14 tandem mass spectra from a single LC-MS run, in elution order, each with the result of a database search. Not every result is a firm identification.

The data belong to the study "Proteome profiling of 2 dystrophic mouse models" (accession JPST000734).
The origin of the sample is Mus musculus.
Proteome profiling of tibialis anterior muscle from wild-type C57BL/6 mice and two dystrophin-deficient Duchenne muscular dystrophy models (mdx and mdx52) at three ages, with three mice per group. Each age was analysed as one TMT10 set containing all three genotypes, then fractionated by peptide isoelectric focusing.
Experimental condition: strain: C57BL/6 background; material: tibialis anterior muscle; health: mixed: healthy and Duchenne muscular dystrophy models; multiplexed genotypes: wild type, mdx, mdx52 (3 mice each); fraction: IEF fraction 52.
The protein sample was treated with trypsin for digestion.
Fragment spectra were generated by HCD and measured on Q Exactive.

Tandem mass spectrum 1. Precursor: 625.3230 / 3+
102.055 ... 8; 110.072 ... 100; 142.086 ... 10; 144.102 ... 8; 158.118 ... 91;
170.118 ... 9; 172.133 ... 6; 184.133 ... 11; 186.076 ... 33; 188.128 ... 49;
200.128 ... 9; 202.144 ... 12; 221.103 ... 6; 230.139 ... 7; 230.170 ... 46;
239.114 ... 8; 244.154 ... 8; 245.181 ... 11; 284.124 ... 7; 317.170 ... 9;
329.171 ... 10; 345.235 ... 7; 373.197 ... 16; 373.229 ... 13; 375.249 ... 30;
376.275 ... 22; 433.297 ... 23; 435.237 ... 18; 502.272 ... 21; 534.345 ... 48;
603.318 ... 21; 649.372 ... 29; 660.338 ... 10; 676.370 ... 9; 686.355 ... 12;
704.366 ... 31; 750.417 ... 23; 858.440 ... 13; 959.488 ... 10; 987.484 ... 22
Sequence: [TMT6plex]-E[Methyl]ETTPGEHTDTGK[TMT6plex] 90%
Labelled peaks:
102.055,imm. E
110.072,imm. H
221.103,int. HT-H2O
230.170,intact tag
239.114,int. HT
284.124,int. PGE
345.235,a1
373.229,b1
376.275,y1
433.297,y2
435.237,y6-H2O(2+)
502.272,b2
534.345,y3
603.318,b3
649.372,y4
676.370,a4
686.355,b4-H2O
704.366,b4
750.417,y5
858.440,b6
959.488,a7
987.484,b7

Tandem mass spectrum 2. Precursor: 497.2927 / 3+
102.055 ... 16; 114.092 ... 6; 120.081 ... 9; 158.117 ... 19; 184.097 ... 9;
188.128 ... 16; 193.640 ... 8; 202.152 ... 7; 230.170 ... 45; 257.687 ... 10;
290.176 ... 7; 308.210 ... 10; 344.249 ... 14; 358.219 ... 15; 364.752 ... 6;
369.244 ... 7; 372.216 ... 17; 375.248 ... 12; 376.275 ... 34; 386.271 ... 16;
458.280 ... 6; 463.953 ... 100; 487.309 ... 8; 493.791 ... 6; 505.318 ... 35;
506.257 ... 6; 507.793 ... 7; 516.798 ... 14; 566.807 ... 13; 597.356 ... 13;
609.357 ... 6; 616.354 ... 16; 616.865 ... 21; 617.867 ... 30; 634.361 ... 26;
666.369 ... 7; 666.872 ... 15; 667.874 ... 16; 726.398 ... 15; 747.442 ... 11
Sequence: [TMT6plex]-RK[Succinyl]ELEEK[TMT6plex] 90%
Labelled peaks:
102.055,imm. E
193.640,b1(2+)
230.170,intact tag
372.216,b3(2+)
376.275,y1
386.271,b1
487.309,y2-H2O
505.318,y2
597.356,b2-NH3
616.354,y3-H2O
634.361,y3
726.398,b3-NH3
747.442,y4

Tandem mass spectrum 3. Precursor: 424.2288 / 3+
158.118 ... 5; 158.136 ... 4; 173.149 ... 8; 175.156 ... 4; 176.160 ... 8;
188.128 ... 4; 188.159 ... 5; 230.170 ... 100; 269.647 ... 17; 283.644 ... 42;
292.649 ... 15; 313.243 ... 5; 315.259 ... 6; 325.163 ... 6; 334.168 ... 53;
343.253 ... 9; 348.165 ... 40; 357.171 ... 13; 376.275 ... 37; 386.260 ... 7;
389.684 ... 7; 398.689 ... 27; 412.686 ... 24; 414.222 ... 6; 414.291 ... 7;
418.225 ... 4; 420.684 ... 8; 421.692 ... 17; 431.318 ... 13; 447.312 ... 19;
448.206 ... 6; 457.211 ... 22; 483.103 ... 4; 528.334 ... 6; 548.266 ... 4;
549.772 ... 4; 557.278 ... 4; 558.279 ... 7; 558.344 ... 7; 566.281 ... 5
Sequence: [TMT6plex]-LANEEAK[TMT6plex] plus a calcium ion in place of two protons (+37.947 Da), site not determined 90%
Labelled peaks:
230.170,intact tag
315.259,a1
343.253,b1
376.275,y1
414.291,b2
418.225,parent-H2O(3+)
420.684,y5-NH3(2+)
447.312,y2
528.334,b3
558.344,y3-H2O

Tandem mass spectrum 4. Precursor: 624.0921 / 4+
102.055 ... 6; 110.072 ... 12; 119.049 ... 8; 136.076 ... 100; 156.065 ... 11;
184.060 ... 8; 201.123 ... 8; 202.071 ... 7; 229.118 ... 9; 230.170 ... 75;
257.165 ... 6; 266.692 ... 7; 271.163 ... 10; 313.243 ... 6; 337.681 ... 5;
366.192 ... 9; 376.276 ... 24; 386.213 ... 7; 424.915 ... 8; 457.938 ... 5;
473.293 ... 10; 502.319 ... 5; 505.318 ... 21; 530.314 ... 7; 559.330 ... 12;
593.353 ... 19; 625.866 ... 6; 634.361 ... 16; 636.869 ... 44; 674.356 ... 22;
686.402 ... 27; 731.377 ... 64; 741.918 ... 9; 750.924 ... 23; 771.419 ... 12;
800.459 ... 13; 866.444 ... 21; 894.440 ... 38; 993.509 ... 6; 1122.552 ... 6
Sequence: [TMT6plex]-TK[Succinyl]DGYVEVSGK[TMT6plex]HEEK[TMT6plex] 90%
Labelled peaks:
102.055,imm. E
110.072,imm. H
136.076,imm. Y
201.123,int. VE-CO
229.118,int. VE
230.170,intact tag
271.163,b2-H2O(2+)
337.681,b3(2+)
366.192,b4(2+)
376.276,y1
386.213,y4(2+)
424.915,y7(3+)
457.938,y8(3+)
502.319,int. SGK[TMT6plex]
505.318,y2
559.330,b2
593.353,y6(2+)
634.361,y3
636.869,y7(2+)
674.356,b3
686.402,y8(2+)
731.377,b4
741.918,y9-H2O(2+)
750.924,y9(2+)
771.419,y4
800.459,y10(2+)
866.444,a5
894.440,b5
993.509,b6
1122.552,b7

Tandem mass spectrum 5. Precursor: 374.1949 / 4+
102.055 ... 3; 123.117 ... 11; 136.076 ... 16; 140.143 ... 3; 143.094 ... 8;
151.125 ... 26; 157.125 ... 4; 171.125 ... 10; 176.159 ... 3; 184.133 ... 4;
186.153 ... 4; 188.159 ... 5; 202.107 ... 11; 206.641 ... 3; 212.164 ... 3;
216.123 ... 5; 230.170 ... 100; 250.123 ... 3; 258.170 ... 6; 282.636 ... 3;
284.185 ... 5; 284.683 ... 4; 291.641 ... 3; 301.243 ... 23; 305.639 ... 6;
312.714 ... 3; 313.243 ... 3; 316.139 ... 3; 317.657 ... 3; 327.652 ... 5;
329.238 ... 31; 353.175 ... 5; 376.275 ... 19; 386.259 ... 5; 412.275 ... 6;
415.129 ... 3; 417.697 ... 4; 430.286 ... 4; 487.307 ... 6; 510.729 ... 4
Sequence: [TMT6plex]-VTTEEYQK[TMT6plex], carrying a calcium ion in place of two protons (+37.947 Da) at an undetermined site 90%
Labelled peaks:
102.055,imm. E
136.076,imm. Y
230.170,intact tag
301.243,a1
329.238,b1
376.275,y1
412.275,b2-H2O
417.697,y4(2+)
430.286,b2
487.307,y2-NH3

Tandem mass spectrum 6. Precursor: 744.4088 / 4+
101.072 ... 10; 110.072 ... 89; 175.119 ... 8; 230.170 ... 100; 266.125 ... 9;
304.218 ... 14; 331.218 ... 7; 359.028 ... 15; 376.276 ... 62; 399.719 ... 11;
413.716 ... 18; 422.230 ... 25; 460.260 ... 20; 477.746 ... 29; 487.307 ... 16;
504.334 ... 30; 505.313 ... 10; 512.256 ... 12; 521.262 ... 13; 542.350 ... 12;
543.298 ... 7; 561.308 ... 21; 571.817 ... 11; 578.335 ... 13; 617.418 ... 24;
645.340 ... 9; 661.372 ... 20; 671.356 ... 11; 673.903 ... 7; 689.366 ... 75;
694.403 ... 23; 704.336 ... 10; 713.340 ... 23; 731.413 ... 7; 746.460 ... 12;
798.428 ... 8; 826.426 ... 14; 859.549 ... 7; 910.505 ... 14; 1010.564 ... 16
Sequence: [TMT6plex]-TETQHQSLSEK[TMT6plex]EEEIELQK[TMT6plex] at M+1 99%
Labelled peaks:
101.072,imm. Q
110.072,imm. H
230.170,intact tag
266.125,int. QH
331.218,b1
376.276,y1
413.716,b5(2+)
460.260,b2
477.746,b6(2+)
487.307,y2-NH3
504.334,y2
512.256,b7-H2O(2+)
521.262,b7(2+)
543.298,b3-H2O
561.308,b3
578.335,y10(3+)
617.418,y3
661.372,a4
671.356,b4-H2O
689.366,b4
746.460,y4
798.428,a5
826.426,b5
859.549,y5
910.505,y11(2+)
1010.564,y13(2+)

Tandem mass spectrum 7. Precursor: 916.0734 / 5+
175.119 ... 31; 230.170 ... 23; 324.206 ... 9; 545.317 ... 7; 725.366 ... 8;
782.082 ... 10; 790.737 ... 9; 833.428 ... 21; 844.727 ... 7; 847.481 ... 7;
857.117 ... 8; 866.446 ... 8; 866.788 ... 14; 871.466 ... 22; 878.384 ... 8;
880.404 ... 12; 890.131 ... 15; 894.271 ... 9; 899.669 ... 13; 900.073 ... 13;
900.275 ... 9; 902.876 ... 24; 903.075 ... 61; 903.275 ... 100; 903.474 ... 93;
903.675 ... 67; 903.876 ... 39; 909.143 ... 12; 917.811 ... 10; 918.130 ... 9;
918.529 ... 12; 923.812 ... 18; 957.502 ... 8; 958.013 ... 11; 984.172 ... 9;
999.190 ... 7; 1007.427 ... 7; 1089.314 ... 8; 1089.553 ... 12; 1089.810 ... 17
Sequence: [TMT6plex]-GASC[Carbamidomethyl]SGEEEGARLPEGK[TMT6plex]PVQVATPM[Oxidation]VASSEAVAAEK[TMT6plex]DR at M+2 55% / [TMT6plex]-GASC[Carbamidomethyl]SGEEEGARLPEGK[TMT6plex]PVQ[Deamidated]VATPM[Oxidation]VASSEAVAAEK[TMT6plex]DR at M+1 15% / [TMT6plex]-GASC[Carbamidomethyl]SGEEEGARLPEGK[TMT6plex]PVQVATP[Oxidation]MVASSEAVAAEK[TMT6plex]DR at M+2 10%
Labelled peaks, assuming the first:
175.119,y1
230.170,intact tag
324.206,y3(2+)
725.366,b17(3+)
790.737,b19(3+)
833.428,b20(3+)
847.481,y5
866.446,b21(3+)
866.788,b21(3+) M+1
871.466,y15-CH4SO(2+)
878.384,b7
880.404,b15(2+)
890.131,b22(3+)
902.876,parent-CH4SO(5+)
903.075,parent-CH4SO(5+) M+1
903.275,parent-CH4SO(5+) M+2
903.474,y15(2+)
918.529,y6
923.812,b23(3+)
1007.427,b8

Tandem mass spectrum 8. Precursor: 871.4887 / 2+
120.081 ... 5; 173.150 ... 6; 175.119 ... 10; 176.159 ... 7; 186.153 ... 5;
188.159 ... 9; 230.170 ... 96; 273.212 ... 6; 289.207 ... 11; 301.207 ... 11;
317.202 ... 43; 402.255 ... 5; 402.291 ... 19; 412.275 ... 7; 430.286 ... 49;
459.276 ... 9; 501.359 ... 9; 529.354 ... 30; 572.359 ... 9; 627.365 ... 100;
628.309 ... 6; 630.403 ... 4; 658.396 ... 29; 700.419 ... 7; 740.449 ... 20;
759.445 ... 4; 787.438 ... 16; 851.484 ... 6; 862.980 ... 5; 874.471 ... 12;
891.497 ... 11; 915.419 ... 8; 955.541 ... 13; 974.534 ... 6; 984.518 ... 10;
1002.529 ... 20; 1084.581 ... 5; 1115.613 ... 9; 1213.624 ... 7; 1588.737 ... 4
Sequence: [TMT6plex]-SLVEESQLPD[Dehydrated]GK[TMT6plex] 85%
Labelled peaks:
230.170,intact tag
289.207,a1
317.202,b1
402.291,a2
412.275,b2-H2O
430.286,b2
501.359,a3
529.354,b3
627.365,y4
630.403,a4
658.396,b4
740.449,y5
759.445,a5
787.438,b5
851.484,y6-NH3
862.980,parent-NH3(2+)
874.471,b6
955.541,y7
974.534,a7
984.518,b7-H2O
1002.529,b7
1084.581,y8
1115.613,b8
1213.624,y9

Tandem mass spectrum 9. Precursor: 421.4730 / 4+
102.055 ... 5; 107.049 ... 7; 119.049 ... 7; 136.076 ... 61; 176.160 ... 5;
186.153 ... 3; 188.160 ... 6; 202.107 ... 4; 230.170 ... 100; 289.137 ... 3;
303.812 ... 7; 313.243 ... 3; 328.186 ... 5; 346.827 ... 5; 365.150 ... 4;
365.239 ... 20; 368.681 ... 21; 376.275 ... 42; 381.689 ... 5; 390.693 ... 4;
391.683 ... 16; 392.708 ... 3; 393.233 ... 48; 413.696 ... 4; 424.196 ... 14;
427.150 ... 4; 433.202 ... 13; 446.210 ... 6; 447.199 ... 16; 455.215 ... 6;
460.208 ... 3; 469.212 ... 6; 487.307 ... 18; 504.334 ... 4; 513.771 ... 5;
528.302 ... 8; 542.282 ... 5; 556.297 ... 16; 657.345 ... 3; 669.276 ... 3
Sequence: [TMT6plex]-YYTLEEIQK[TMT6plex] + a calcium ion in place of two protons (+37.947 Da) (site open) 90%
Labelled peaks:
102.055,imm. E
136.076,imm. Y
230.170,intact tag
365.239,a1
376.275,y1
392.708,y4(2+)
393.233,b1
487.307,y2-NH3
504.334,y2
513.771,y6(2+)
528.302,a2
556.297,b2
657.345,b3

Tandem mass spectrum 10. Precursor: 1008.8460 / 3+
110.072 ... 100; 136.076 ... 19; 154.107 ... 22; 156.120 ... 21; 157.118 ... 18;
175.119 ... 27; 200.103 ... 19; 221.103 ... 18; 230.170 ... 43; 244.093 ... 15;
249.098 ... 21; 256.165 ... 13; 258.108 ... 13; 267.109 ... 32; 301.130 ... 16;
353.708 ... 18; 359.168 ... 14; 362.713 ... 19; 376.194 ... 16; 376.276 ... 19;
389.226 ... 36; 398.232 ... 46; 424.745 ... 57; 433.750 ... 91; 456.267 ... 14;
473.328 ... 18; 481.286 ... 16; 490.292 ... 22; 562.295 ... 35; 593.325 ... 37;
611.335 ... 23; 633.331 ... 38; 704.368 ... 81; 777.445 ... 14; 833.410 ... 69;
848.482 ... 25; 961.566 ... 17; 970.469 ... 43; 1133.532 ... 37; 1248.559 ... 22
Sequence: [TMT6plex]-VEH[Oxidation]IAALAQELNELDYHEAASVNSR 55% / [TMT6plex]-EVH[Oxidation]IAALAQELNELDYHEAASVNSR 15%
Labelled peaks, assuming the first:
110.072,imm. H
136.076,imm. Y
175.119,y1
200.103,int. AQ
230.170,intact tag
244.093,int. NE
249.098,int. HE-H2O
256.165,int. IAA
258.108,int. QE
267.109,int. HE
301.130,int. YH
353.708,b4-H2O(2+)
359.168,y3-NH3
362.713,b4(2+)
376.194,y3
389.226,b5-H2O(2+)
398.232,b5(2+)
424.745,b6-H2O(2+)
433.750,b6(2+)
481.286,b7-H2O(2+)
490.292,b7(2+)
562.295,y5
593.325,b3-H2O
611.335,b3
633.331,y6
704.368,y7
777.445,b5-H2O
833.410,y8
848.482,b6-H2O
961.566,b7-H2O
970.469,y9
1133.532,y10
1248.559,y11

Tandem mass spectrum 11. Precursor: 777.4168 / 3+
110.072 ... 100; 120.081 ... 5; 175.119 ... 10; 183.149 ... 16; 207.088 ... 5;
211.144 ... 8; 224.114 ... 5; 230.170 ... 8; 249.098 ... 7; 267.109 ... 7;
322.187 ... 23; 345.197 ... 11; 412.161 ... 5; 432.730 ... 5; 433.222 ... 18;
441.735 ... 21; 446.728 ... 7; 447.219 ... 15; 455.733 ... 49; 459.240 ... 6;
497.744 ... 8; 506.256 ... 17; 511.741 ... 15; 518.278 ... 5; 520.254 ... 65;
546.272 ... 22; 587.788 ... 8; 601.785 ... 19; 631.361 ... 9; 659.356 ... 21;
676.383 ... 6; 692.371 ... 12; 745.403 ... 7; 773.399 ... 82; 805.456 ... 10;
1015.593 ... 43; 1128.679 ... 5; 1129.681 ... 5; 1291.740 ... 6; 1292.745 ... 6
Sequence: [TMT6plex]-DNSLNHEYLPILGLAEFR 99%
Labelled peaks:
110.072,imm. H
120.081,imm. F
175.119,y1
183.149,int. LP-CO
211.144,int. LP
230.170,intact tag
249.098,int. HE-H2O
267.109,int. HE
322.187,y2
345.197,b1
433.222,y3-H2O
446.728,b6-H2O(2+)
447.219,b6-NH3(2+)
455.733,b6(2+)
459.240,b2
511.741,b7-NH3(2+)
518.278,a3
520.254,b7(2+)
546.272,b3
601.785,b8(2+)
631.361,a4
659.356,b4
692.371,y6
745.403,a5
773.399,b5
805.456,y7
1015.593,y9
1128.679,y10
1129.681,y10 M+1
1291.740,y11
1292.745,y11 M+1

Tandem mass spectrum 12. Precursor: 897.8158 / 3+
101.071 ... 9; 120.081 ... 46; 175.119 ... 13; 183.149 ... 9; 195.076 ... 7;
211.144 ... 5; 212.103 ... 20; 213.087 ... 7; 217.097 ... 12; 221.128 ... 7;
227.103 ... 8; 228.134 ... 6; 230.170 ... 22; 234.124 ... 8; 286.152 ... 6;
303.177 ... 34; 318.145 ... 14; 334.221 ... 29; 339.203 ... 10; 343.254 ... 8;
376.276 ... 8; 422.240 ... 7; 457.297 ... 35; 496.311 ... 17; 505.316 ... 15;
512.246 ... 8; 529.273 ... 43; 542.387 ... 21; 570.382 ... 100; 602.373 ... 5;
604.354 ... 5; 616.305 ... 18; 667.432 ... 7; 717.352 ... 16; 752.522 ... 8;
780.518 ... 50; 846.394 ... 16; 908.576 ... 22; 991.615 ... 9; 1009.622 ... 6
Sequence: [TMT6plex]-INLPIQTFSALN[Deamidated]FRETSPEQR 80% / [TMT6plex]-INLPIQTFSALNFRETSPEQR at M+1 10%
Labelled peaks, assuming the first:
101.071,imm. Q
120.081,imm. F
175.119,y1
183.149,int. LP-CO
211.144,int. LP
227.103,int. PE
228.134,int. NL
230.170,intact tag
286.152,y2-NH3
303.177,y2
339.203,int. PIQ
343.254,b1
457.297,b2
512.246,y4-NH3
529.273,y4
542.387,a3
570.382,b3
616.305,y5
667.432,b4
717.352,y6
752.522,a5
780.518,b5
846.394,y7
908.576,b6
991.615,b7-H2O
1009.622,b7

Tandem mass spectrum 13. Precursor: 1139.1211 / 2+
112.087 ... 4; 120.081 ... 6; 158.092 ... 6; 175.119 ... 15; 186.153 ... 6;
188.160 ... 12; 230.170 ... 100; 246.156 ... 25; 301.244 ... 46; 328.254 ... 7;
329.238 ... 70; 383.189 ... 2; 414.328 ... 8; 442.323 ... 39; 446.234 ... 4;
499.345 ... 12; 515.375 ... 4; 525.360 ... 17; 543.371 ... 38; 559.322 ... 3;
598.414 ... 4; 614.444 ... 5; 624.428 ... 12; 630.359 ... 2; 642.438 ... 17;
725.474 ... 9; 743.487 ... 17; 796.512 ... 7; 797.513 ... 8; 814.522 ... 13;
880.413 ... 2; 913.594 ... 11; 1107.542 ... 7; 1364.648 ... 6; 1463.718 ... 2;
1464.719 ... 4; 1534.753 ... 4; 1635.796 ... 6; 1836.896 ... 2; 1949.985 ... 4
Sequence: [TMT6plex]-VLTVTAVQENLM[Dioxidation]SALAEAR 90%
Labelled peaks:
112.087,imm. R-NH3
158.092,y1-NH3
175.119,y1
230.170,intact tag
246.156,y2
301.244,a1
329.238,b1
414.328,a2
442.323,b2
446.234,y4
515.375,a3
525.360,b3-H2O
543.371,b3
559.322,y5
614.444,a4
624.428,b4-H2O
630.359,y6
642.438,b4
725.474,b5-H2O
743.487,b5
796.512,b6-H2O
814.522,b6
880.413,y8
913.594,b7
1107.542,y10
1364.648,y12
1463.718,y13
1464.719,y13 M+1
1534.753,y14
1635.796,y15

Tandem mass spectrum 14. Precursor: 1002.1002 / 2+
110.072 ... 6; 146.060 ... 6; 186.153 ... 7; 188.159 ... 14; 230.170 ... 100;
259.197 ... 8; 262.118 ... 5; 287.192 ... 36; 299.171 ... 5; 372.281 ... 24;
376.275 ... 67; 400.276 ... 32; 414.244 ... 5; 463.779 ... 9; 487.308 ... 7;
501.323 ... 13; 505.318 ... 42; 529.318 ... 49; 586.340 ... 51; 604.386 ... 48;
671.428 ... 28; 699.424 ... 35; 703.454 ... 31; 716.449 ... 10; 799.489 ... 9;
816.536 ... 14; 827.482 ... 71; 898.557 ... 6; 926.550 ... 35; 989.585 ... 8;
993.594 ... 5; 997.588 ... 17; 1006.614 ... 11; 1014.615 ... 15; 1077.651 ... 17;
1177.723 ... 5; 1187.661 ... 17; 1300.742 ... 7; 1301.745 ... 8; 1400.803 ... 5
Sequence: [TMT6plex]-GLEGLQVAW[Trp->Kynurenin]LVVEK[TMT6plex] 90%
Labelled peaks:
230.170,intact tag
259.197,a1
262.118,int. AW[Trp->Kynurenin]
287.192,b1
299.171,int. GLQ
372.281,a2
376.275,y1
400.276,b2
487.308,y2-H2O
501.323,a3
505.318,y2
529.318,b3
586.340,b4
604.386,y3
671.428,a5
699.424,b5
703.454,y4
799.489,a6
816.536,y5
827.482,b6
898.557,a7
926.550,b7
989.585,y6-NH3
993.594,parent-NH3(2+)
997.588,b8
1006.614,y6
1077.651,y7
1187.661,b9
1300.742,b10
1301.745,b10 M+1